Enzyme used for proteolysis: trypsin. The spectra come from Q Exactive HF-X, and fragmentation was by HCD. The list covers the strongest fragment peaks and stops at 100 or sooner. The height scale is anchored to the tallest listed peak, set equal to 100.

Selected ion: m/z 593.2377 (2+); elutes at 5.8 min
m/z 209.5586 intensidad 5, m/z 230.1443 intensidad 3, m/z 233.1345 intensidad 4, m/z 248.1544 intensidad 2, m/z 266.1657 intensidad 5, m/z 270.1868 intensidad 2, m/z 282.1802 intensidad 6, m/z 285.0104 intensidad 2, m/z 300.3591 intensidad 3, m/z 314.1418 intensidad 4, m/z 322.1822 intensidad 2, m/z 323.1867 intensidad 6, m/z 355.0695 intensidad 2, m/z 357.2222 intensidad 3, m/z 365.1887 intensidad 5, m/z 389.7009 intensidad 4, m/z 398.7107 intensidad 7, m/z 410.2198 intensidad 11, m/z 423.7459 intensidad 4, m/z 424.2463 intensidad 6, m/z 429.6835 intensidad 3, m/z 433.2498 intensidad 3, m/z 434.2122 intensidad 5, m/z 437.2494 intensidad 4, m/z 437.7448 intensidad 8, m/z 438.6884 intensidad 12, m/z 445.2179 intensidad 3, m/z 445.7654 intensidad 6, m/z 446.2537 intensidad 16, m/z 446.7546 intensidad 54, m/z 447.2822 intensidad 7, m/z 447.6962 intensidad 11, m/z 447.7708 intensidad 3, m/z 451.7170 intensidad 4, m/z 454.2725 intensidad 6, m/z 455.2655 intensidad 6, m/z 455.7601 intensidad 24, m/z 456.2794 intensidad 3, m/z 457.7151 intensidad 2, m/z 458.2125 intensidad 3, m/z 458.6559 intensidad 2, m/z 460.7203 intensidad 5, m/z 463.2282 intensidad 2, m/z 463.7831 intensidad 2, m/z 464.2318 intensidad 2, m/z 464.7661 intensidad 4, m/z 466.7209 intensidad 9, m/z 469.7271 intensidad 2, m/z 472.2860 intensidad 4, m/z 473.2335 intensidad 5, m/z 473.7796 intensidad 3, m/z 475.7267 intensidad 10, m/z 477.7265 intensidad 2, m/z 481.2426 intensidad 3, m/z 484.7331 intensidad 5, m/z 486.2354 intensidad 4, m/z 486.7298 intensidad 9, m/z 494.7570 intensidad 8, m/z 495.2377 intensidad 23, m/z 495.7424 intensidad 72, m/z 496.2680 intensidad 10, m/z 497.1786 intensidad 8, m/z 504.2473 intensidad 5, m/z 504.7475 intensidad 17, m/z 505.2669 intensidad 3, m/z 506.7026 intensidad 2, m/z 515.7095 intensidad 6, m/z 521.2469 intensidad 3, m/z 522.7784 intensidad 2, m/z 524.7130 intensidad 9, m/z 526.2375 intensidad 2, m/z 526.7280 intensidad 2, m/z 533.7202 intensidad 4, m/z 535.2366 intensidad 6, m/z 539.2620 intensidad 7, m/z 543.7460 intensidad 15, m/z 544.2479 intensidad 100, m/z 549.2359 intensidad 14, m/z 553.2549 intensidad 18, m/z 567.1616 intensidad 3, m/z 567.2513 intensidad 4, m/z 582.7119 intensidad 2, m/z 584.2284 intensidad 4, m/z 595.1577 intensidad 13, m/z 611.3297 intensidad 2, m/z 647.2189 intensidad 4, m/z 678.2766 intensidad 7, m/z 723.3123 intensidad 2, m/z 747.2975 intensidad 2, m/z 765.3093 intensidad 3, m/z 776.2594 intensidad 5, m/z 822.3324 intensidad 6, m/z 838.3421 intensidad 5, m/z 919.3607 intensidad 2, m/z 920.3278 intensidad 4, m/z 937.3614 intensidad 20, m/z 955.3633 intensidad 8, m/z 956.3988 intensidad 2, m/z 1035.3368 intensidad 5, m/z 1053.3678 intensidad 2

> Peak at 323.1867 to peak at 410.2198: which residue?
The gap comes to 87.0331. The residue that fits is serine (S), residue mass 87.0320.

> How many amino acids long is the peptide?
10 amino acid residues.

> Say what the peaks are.
266.1657 y2 +DK(+4), 323.1867 y3 +G, 410.2198 y4 +S, 539.2620 y5 +E, 365.1887 b3 +SR(+6)D, 647.2189 b5 +S(ph)D, 776.2594 b6 +E, 1035.3368 b9 +SGD, 248.1544 y2-H2O, 521.2469 y5-H2O, 723.3123 y7-H3PO4, 838.3421 y8-H3PO4, 233.1345 b2-NH3, 434.2122 b4-H3PO4, 549.2359 b5-H3PO4, 678.2766 b6-H3PO4, 765.3093 b7-H3PO4, 822.3324 b8-H3PO4, 937.3614 b9-H3PO4, 544.2479 p-H3PO4++, 584.2284 p-H2O++

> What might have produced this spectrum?
SR(+6)DS(ph)DESGDK(+4) - 0.99

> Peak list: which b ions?
b3, b5, b6 and b9.